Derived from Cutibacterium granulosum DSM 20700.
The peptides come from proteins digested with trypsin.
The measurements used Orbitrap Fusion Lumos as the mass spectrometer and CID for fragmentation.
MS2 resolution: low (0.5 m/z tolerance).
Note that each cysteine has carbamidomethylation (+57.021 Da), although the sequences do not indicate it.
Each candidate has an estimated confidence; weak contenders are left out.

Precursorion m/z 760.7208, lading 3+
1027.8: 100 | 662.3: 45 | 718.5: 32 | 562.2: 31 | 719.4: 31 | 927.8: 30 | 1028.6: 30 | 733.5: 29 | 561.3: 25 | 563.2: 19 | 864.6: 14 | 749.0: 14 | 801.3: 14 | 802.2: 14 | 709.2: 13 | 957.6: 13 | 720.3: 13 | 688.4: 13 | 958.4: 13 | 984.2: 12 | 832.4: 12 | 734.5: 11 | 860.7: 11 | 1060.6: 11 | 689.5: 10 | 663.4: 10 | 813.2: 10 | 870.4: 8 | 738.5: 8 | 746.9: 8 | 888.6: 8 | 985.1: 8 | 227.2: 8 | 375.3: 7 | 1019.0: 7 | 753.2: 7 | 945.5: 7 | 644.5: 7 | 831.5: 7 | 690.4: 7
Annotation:
375.3 y3 +LSR
561.3 y4 +W
662.3 y5 +T
733.5 y6 +A
864.6 y7 +M
813.2 y13^2+
870.4 y14^2+ +N
927.8 y15^2+ +D
984.2 y16^2+ +L
1027.8 y17^2+ +S
227.2 b2 +LL
709.2 b12^2+
860.7 b15^2+ +MAT
738.5 b7-NH3
663.4 y5 13C
734.5 y6 13C
First choice: LLSLDNVFNRDEMATWLSR (prob. 99%)
PTMs: none
Formula: C100H158N28O31S
Calculated monoisotopic mass: 2279.1369 Da
Precursor mass error: +1.6 ppm
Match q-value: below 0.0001
Organism: Cutibacterium granulosum
Precursor neutral mass: 2279.141 Da